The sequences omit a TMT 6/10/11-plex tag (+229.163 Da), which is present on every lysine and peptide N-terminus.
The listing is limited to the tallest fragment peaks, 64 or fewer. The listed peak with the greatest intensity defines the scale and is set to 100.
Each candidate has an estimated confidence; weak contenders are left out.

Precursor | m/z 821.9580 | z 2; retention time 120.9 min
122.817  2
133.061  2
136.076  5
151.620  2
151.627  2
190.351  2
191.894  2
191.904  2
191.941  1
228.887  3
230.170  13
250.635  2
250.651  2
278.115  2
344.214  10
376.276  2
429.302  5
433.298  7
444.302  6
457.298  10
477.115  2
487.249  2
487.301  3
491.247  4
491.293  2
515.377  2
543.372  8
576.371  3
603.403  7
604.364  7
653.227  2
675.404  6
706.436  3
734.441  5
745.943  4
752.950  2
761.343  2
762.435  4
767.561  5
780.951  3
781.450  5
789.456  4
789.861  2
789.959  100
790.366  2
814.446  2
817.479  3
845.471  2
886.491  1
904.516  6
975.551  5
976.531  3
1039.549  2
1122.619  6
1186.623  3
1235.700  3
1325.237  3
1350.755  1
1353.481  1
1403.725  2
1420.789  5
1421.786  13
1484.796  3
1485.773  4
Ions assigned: 230.170 [whole tag], 344.214 [b1+], 376.276 [y1+], 429.302 [a2+], 433.298 [y2+], 457.298 [b2+], 576.371 [a3+], 603.403 [y4+], 604.364 [b3+], 675.404 [b4+], 734.441 [y5+], 762.435 [b5+], 789.959 [p-CH4SO++], 817.479 [y6-CH4SO+], 845.471 [b6-CH4SO+], 904.516 [y7-CH4SO+], 975.551 [y8-CH4SO+], 1039.549 [y8+], 1122.619 [y9-CH4SO+], 1186.623 [y9+], 1235.700 [y10-CH4SO+]
What it could be:
  NIFASM(ox)MGLGK	0.95
Mods: oxidation on M6; Elemental formula: C67[13C]8H125N15[15N]2O19S2; Precursor mass error: +1.6 ppm; Matched intensity: 62%; Cleavages seen: 9 of 10; Protein match: LemA family protein (BWR10_12740, A0A0D6U787); Order taken from the database: G8-L9

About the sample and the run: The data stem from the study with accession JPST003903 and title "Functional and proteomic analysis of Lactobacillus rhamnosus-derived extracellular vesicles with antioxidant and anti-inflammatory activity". Sampled organism(s): Lacticaseibacillus rhamnosus. Experimental condition: strain: BS-Pro-8 (KCTC 15876BP); material: bacterial vesicles (extracellular vesicles and cell-derived vesicles, pooled); method: TMT 6-plex, nano-LC C18, Orbitrap Exploris 480; tmt channels: extracellular vesicles and cell-derived vesicles. enzyme=trypsin. Fragment ions were generated by HCD.